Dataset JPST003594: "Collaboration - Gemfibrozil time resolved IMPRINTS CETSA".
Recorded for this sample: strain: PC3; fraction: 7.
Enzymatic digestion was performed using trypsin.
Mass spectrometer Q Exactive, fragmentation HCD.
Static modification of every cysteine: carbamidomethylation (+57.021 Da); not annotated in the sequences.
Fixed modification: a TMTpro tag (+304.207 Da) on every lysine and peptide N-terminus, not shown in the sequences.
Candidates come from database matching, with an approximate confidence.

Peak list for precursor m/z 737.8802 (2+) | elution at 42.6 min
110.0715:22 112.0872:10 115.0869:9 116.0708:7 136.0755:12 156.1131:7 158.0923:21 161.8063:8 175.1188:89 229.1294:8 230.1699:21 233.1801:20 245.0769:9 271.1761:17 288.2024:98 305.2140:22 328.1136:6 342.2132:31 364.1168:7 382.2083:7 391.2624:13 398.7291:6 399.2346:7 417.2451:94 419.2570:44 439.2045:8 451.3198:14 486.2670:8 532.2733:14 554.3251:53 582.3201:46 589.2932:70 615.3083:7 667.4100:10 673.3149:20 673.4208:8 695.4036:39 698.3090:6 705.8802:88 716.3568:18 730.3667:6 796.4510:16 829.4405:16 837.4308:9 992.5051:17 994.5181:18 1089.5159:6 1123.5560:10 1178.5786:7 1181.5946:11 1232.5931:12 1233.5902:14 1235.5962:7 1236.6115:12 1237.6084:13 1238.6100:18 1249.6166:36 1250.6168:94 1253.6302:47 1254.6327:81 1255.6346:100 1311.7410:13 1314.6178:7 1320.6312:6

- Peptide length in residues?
  9 amino acid residues.

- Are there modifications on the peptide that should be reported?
  Yes. Modification entry: oxidation on M5.

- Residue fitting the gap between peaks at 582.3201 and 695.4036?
  The gap equals 113.0835 and corresponds to leucine or isoleucine (L/I), which has a residue mass of 113.0841.

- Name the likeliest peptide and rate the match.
  NYITM[+15.9949]DELR
How sure: very high
Runners-up: none

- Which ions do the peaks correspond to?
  [(112.09, "imm R-NH3"), (136.08, "imm Y"), (158.09, "y1-NH3"), (175.12, "y1"), (271.18, "y2-NH3"), (288.20, "y2"), (305.21, "intact tag"), (364.12, "internal-TM[+15.9949]D"), (391.26, "a1"), (399.23, "y3-H2O"), (417.25, "y3"), (419.26, "b1"), (532.27, "y4"), (554.33, "a2"), (582.32, "b2"), (615.31, "y5-CH4SO"), (667.41, "a3"), (695.40, "b3"), (705.88, "p-CH4SO^2"), (716.36, "y6-CH4SO"), (796.45, "b4"), (829.44, "y7-CH4SO"), (992.51, "y8-CH4SO"), (994.52, "b6-CH4SO"), (1123.56, "b7-CH4SO")]